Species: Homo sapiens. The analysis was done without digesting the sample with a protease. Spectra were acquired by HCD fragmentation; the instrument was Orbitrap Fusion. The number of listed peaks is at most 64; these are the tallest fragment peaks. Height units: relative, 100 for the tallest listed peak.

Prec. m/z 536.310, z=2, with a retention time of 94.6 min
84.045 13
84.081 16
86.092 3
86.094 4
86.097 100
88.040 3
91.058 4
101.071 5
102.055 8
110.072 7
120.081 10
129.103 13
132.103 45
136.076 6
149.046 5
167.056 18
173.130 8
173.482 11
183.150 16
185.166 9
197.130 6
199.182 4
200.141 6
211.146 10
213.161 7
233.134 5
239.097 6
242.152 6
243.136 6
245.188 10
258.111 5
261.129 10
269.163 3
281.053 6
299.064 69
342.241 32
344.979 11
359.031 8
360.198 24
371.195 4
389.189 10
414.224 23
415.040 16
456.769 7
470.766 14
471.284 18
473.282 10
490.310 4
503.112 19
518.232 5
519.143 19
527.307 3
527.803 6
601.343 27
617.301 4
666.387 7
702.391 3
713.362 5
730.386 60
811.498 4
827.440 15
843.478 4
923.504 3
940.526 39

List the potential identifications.
VLM(ox)LQEPLL - 99%

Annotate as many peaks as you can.
132.103	y1 +L
245.188	y2 +L
342.241	y3 +P
471.284	y4 +E
213.161	b2 +VL
360.198	b3 +M(ox)
473.282	b4 +L
601.343	b5 +Q
730.386	b6 +E
827.440	b7 +P
940.526	b8 +L
666.387	b6-CH4SO
713.362	b6-NH3
923.504	b8-NH3
185.166	a2
702.391	a6
527.307	p-H2O 2+
527.803	p-NH3 2+
183.150	int PL-CO
211.146	int PL
233.134	int LM(ox)-CO
242.152	int LQ
258.111	int QE
261.129	int LM(ox)
371.195	int LQE
389.189	int M(ox)LQ
518.232	int M(ox)LQE
84.045	imm(E-H2O)
86.097	imm(L/I)
101.071	imm(Q)
102.055	imm(E)

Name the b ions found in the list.
b2, b3, b4, b5, b6, b7 and b8.

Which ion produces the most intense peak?
At m/z 86.097: imm(L/I), corresponding to the immonium ion of leucine or isoleucine.

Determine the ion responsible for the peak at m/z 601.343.
That peak, m/z 601.343, is b5: the first 5 residues (VLMLQ), charge 1+.

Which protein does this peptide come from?
Dolichyl-diphosphooligosaccharide--protein glycosyltransferase subunit 1 (RPN1, P04843), residues 433 to 441.